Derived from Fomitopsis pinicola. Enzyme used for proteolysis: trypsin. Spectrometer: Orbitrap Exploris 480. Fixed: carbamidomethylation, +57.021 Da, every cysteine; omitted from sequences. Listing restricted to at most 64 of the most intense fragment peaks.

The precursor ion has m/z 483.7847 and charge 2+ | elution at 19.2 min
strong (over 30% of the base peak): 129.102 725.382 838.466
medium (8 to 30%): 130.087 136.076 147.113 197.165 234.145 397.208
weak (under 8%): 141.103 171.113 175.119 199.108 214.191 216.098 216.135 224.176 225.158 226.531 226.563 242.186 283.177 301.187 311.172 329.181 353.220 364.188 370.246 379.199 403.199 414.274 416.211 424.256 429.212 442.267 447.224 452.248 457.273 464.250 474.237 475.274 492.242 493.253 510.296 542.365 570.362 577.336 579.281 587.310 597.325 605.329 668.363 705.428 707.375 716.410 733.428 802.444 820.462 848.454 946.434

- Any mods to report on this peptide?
  No, none to report.

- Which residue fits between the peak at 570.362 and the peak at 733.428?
  A residue mass of 163.063, that of tyrosine (Y), matches the observed gap of 163.066.

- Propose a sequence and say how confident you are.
  KLGASLYSK (0.99)

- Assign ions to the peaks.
  y(1)-H2O = 129.10 | y(7) = 725.38 | y(8) = 838.47 | y(2) = 234.15 | y(3) = 397.21 | y(1) = 147.11 | imm(Y) = 136.08 | y(1)-NH3 = 130.09 | p-NH3(2+) = 475.27 | y(5) = 597.33 | y(2)-H2O = 216.14 | internal LGAS = 329.18 | b(2)-H2O = 224.18 | b(8) = 820.46 | b(6) = 570.36 | b(2) = 242.19 | internal GAS = 216.10 | y(6) = 668.36 | y(4) = 510.30 | b(2)-NH3 = 225.16 | b(7) = 733.43 | a(7) = 705.43 | a(2) = 214.19 | y(7)-H2O = 707.38 | b(4)-NH3 = 353.22 | a(6) = 542.37 | internal LG = 171.11 | internal SLY = 364.19 | b(5) = 457.27 | y(3)-H2O = 379.20 | b(8)-H2O = 802.44 | b(4) = 370.25

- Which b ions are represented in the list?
  b2, b4, b5, b6, b7 and b8.

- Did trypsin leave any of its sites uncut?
  n = 1; after K1.